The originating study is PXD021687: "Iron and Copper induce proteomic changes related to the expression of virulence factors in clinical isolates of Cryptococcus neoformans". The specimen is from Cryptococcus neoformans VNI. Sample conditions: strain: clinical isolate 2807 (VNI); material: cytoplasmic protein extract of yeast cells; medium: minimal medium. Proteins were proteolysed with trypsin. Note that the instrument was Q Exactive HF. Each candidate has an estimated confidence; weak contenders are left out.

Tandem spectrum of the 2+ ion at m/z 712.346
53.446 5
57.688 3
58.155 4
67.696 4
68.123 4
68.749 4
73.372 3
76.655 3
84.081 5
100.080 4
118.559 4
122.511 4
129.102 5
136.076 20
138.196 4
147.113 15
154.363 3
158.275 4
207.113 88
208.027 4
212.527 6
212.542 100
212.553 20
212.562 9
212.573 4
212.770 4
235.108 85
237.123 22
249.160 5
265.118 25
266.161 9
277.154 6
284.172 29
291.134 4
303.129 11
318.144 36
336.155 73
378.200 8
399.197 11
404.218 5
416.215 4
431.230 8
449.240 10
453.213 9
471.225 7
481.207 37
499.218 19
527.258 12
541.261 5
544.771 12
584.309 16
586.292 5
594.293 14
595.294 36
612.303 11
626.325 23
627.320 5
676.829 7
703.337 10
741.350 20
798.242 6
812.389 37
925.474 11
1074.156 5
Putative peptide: AYTYLADVQDHK (firm)
Modified residues: none | Elemental formula: C64H94N16O21 | Theoretical neutral mass: 1422.6779 Da | Taxon: Cryptococcus neoformans | Measured neutral mass: 1422.677 Da
Peak assignments:
y1: 147.113
y2: 284.172
y3: 399.197
y4: 527.258
y5: 626.325
y6: 741.350
y7: 812.389
y8: 925.474
y9 2+: 544.771
y10 2+: 595.294
y11 2+: 676.829
b2: 235.108
b3: 336.155
b4: 499.218
b5: 612.303
y1-H2O: 129.102
y2-H2O: 266.161
y10-H2O 2+: 586.292
b3-H2O: 318.144
b4-H2O: 481.207
b5-H2O: 594.293
a2: 207.113
a4: 471.225
a5: 584.309
precursor-H2O 2+: 703.337
YT-CO internal: 237.123
YL-CO internal: 249.160
YT internal: 265.118
YL internal: 277.154
TYL internal: 378.200
TYLA internal: 449.240
YTYL internal: 541.261
imm. K-NH3: 84.081
imm. Y: 136.076